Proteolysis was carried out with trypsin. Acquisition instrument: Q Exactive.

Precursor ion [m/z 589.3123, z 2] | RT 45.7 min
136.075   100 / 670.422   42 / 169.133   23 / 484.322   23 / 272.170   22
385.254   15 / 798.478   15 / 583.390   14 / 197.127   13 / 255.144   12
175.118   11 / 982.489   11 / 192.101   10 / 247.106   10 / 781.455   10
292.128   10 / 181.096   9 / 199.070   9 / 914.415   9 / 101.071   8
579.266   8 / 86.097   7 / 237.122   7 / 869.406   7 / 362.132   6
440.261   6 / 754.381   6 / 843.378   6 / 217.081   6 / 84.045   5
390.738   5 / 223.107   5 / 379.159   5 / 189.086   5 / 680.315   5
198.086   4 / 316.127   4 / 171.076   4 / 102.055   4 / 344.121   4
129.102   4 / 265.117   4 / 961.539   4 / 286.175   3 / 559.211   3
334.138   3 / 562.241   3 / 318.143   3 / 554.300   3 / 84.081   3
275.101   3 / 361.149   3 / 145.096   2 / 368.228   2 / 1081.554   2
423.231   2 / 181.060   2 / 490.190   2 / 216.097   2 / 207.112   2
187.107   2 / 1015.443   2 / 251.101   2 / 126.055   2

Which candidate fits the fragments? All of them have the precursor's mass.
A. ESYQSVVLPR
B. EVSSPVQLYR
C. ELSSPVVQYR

Option A.

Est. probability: 99%
Fragment assignments:
E-H2O immonium: 84.05
L/I immonium: 86.10
Q immonium: 101.07
a1: 102.06
Y immonium: 136.08
y1: 175.12
internal SV: 187.11
a2: 189.09
internal QS-H2O: 198.09
b2-H2O: 199.07
internal QS: 216.10
b2: 217.08
internal SY-CO: 223.11
internal SY: 251.10
y2-NH3: 255.14
y2: 272.17
internal SVV: 286.18
internal YQ: 292.13
internal SYQ-H2O: 361.15
b3-H2O: 362.13
y3-NH3: 368.23
internal SYQ: 379.16
y3: 385.25
y7-H2O++: 390.74
y4: 484.32
b4-H2O: 490.19
y5: 583.39
y6: 670.42
y7-NH3: 781.46
y7: 798.48
y8: 961.54